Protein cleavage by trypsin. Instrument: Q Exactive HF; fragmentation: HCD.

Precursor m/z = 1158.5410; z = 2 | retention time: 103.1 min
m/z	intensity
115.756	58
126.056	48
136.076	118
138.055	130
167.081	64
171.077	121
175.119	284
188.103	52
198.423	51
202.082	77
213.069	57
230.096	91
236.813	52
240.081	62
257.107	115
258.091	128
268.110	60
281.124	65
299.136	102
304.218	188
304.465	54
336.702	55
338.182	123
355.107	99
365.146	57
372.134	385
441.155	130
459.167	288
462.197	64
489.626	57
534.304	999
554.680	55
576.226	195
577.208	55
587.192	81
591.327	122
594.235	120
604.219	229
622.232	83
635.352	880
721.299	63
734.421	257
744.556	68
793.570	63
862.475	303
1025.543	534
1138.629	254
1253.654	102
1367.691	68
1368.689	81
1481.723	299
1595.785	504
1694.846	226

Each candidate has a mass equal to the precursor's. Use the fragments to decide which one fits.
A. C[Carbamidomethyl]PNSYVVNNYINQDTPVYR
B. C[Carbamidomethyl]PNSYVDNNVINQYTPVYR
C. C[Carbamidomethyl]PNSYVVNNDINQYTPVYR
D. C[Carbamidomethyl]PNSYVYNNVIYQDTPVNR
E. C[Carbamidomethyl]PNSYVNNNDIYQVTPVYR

E; C[Carbamidomethyl]PNSYVNNNDIYQVTPVYR. Totals of matched b and y ions: 11 for A, 11 for B, 11 for C, 8 for D and 17 for E.

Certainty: confident, 99%
Fragment ions: 136.076 is immonium Y; 175.119 is y1; 202.082 is int(NS); 230.096 is a2; 240.081 is b2-H2O; 258.091 is b2; 281.124 is int(PNS-H2O); 299.136 is int(PNS); 338.182 is y2; 355.107 is b3-NH3; 365.146 is int(NSY); 372.134 is b3; 441.155 is b4-H2O; 459.167 is b4; 462.197 is int(PNSY); 534.304 is y4; 594.235 is a5; 604.219 is b5-H2O; 622.232 is b5; 635.352 is y5; 721.299 is b6; 734.421 is y6; 862.475 is y7; 1025.543 is y8; 1138.629 is y9; 1253.654 is y10; 1367.691 is y11; 1368.689 is y11 iso1; 1595.785 is y13; 1694.846 is y14